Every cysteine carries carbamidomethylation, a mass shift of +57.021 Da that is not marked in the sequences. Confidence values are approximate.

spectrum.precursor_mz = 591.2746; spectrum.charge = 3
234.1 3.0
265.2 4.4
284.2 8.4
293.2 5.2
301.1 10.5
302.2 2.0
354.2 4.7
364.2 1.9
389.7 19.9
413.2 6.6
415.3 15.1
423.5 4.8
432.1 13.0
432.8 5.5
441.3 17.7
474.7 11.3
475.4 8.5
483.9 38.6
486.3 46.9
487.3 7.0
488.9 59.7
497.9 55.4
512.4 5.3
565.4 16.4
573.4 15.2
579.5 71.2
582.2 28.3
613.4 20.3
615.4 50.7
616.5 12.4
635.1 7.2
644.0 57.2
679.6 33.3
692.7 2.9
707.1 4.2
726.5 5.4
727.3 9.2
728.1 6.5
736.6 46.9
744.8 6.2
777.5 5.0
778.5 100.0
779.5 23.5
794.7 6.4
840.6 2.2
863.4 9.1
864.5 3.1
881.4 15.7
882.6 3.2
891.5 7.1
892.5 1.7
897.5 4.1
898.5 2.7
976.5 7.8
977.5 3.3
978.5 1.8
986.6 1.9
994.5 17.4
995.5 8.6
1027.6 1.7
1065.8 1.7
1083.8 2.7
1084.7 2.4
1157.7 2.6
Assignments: 778.5 = y6 | 579.5 = b10++ | 488.9 = b9-H2O++ | 644.0 = b11++ | 497.9 = b9++ | 615.4 = y5 | 486.3 = y4 | 736.6 = y13++ | 679.6 = b12++ | 779.5 = y6 isotope | 389.7 = y6++ | 441.3 = b8++ | 994.5 = b9 | 881.4 = b8 | 415.3 = y3 | 616.5 = y5 isotope | 301.1 = b2 | 727.3 = y13-H2O++ | 863.4 = b8-H2O | 995.5 = b9 isotope | 284.2 = y2 | 976.5 = b9-H2O | 891.5 = y7 | 487.3 = y4 isotope | 794.7 = b14++ | 744.8 = b13++ | 354.2 = b6++ | 977.5 = b9-H2O isotope | 882.6 = b8 isotope | 864.5 = b8-H2O isotope | 1157.7 = b10 | 978.5 = y8 | 892.5 = y7 isotope
Candidates:
1. YHPHGDSSIYEAMVR[+10.0083] [very strong, 99%]
Molecular formula: C71[13C]6H112N18[15N]4O24S | Calculated monoisotopic mass: 1770.8023 Da | Bond coverage: 10 of 14 | Order not shown by the fragments: Y1-H2, P3-D6

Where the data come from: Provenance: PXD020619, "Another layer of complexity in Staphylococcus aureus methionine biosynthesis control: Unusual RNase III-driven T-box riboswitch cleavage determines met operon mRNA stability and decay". The sample under study is from Staphylococcus aureus subsp. aureus str. Newman. Sample details: strain: Newman; material: cells; medium: chemically defined medium without methionine; treatment: methionine addition after methionine deprivation; dose: 10 mM methionine. Proteins were proteolysed with trypsin. Fragment m/z values are accurate only to about 0.5.